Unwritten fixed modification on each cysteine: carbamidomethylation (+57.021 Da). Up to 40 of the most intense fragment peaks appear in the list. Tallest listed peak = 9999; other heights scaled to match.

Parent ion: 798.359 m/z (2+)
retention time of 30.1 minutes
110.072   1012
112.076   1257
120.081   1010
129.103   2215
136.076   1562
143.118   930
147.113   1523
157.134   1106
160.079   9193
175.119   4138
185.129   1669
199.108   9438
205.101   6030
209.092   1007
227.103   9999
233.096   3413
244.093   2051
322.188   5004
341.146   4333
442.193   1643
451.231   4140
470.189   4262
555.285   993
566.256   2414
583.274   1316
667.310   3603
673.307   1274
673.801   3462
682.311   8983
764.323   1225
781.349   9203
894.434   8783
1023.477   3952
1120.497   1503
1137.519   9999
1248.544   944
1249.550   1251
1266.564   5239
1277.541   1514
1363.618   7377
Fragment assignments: y1 +R = 175.119, y2 +F = 322.188, y3 +E = 451.231, y4 +D = 566.256, y5 +T = 667.310, y6 +N = 781.349, y7 +L = 894.434, y8 +E = 1023.477, y9 +N = 1137.519, y10 +E = 1266.564, y11 +P = 1363.618, y11^2 = 682.311, b2 +MT = 233.096, y6-17 = 764.323, y9-17 = 1120.497, y10-18 = 1248.544, y11-18^2 = 673.307, y11-17^2 = 673.801, a2 = 205.101, internal TP = 199.108, internal PE-18 = 209.092, internal PE = 227.103, internal EN = 244.093, internal PEN = 341.146, internal TPEN = 442.193, internal PENE = 470.189, internal PENEL = 583.274, F immonium = 120.081, y10-18 iso1 = 1249.550
Best candidate: MTPENELNTDEFR (prob. 99%)
Theoretical neutral mass: 1594.6933 Da | Explained intensity: 85% | Backbone bonds with an ion: 11 of 12 | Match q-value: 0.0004 | Residues whose order the peaks leave open: M1-T2

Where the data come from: The sample: material: dried whole insect powder. The sample was digested using trypsin. The mass spectrometer was Q Exactive HF.